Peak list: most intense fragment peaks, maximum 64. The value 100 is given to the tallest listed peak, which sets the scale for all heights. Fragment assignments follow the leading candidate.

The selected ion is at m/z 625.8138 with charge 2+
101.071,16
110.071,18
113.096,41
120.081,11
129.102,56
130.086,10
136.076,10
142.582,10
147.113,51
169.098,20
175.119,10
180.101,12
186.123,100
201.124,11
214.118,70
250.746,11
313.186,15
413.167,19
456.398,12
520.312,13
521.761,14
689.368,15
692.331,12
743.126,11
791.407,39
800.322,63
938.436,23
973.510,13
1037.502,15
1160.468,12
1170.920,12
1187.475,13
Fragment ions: y1-H2O (129.102) | y1-NH3 (130.086) | y1 (147.113) | a2 (186.123) | b2 (214.118) | b3 (313.186) | y6 (692.331) | y7 (791.407) | y8 (938.436) | y9-CH4SO (973.510) | y9 (1037.502)
Match: NVVM[Oxidation]VNC[Carbamidomethyl]GLTK
Certainty: 0.99
PTMs: oxidation on M4 and carbamidomethylation on C7
Calculated monoisotopic mass: 1249.6159 Da
Explained intensity: 53%
Source protein: G2/mitotic-specific cyclin-B1 (Ccnb1, P24860)
Location: 383-393
Measured neutral mass: 1249.613 Da

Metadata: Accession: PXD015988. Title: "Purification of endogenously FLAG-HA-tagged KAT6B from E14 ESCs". Biological source: Mus musculus. Sample details: strain: E14 embryonic stem cells; material: nuclear extract; genotype: endogenous N-terminal FLAG-HA-tagged Kat6b; treatment: FLAG affinity purification, bait KAT6B; extract: anti-FLAG pull-down eluate, in-gel trypsin digest. Protease for the digest: trypsin. How were the spectra acquired? On Orbitrap Fusion Lumos, using HCD.